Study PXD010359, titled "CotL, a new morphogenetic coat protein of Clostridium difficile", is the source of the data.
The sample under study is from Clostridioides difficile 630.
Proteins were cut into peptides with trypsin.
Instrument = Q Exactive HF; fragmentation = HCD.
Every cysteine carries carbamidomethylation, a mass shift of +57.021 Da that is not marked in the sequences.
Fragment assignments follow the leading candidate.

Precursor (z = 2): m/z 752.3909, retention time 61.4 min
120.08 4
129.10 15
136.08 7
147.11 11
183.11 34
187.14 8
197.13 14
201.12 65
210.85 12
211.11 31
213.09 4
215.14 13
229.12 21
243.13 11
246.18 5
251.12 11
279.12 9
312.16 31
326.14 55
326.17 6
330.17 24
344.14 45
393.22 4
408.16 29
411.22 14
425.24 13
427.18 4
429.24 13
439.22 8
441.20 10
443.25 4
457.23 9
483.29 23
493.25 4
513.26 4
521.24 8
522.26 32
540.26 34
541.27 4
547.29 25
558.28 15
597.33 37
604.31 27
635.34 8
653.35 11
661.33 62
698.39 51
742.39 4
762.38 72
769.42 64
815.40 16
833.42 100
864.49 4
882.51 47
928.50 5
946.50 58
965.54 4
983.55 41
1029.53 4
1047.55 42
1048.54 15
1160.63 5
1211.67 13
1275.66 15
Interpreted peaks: 147.11 y1, 246.18 y2, 393.22 y3, 547.29 y5, 604.31 y6, 661.33 y7, 762.38 y8, 833.42 y9, 946.50 y10, 1047.55 y11, 1160.63 y12, 1275.66 y13, 229.12 b2, 344.14 b3, 457.23 b4, 558.28 b5, 742.39 b7, 129.10 y1-H2O, 483.29 y5-CH4SO, 597.33 y7-CH4SO, 698.39 y8-CH4SO, 769.42 y9-CH4SO, 815.40 y9-H2O, 882.51 y10-CH4SO, 928.50 y10-H2O, 983.55 y11-CH4SO, 1029.53 y11-H2O, 1211.67 y13-CH4SO, 211.11 b2-H2O, 326.14 b3-H2O, 439.22 b4-H2O, 653.35 b6-H2O, 201.12 a2, 429.24 a4, 187.14 internal LT-CO, 197.13 internal LT-H2O, 215.14 internal LT, 312.16 internal DLT-H2O, 330.17 internal DLT, 443.25 internal DLTL
ID: EVDLTLATGGPGM[Oxidation]VK (confident, 99%)
Intensity explained: 79%; Backbone bonds with an ion: 12 of 14; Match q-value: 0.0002; Source protein: Aldehyde-alcohol dehydrogenase (adhE1, Q184F6); Position in protein: 189-203; Order not shown by the fragments: E1-V2, P11-G12